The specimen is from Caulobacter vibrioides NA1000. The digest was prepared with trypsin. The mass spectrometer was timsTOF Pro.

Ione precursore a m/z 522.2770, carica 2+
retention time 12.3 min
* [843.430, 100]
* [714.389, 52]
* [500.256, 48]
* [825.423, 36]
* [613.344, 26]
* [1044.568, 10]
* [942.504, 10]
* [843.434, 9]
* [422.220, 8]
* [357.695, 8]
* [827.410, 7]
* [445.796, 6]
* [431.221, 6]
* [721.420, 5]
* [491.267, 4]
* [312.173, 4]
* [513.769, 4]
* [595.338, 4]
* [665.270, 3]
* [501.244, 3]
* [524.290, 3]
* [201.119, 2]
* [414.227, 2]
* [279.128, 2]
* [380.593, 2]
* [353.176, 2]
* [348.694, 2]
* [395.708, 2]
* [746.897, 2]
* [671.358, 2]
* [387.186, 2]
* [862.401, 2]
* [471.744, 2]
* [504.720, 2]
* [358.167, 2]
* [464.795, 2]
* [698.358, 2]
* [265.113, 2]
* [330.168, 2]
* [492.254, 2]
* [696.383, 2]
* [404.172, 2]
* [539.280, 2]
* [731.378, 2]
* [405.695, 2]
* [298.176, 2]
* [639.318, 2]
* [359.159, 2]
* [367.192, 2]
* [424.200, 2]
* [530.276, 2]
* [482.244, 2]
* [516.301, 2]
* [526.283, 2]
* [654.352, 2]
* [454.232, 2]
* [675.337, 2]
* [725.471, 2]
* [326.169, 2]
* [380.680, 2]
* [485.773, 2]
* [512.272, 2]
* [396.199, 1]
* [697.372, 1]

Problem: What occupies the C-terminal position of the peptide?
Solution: R = arginine.

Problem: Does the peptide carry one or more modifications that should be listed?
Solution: No, none to report.

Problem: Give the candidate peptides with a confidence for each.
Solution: TVETLSTHR (confidence 0.99)

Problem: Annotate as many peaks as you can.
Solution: 843.430 [y7], 714.389 [y6], 500.256 [y4], 825.423 [y7-H2O], 613.344 [y5], 942.504 [y8], 422.220 [y7 2+], 357.695 [y6 2+], 431.221 [b4], 312.173 [y2], 513.769 [prec-NH3 2+], 595.338 [y5-H2O], 348.694 [y6-H2O 2+], 330.168 [b3], 696.383 [y6-H2O], 482.244 [y4-H2O], 526.283 [b5-H2O], 396.199 [y3-NH3], 697.372 [y6-NH3]

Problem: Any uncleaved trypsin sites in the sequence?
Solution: No, none.

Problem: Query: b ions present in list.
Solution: b3 and b4.

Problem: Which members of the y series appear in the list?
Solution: y2, y4, y5, y6, y7 and y8.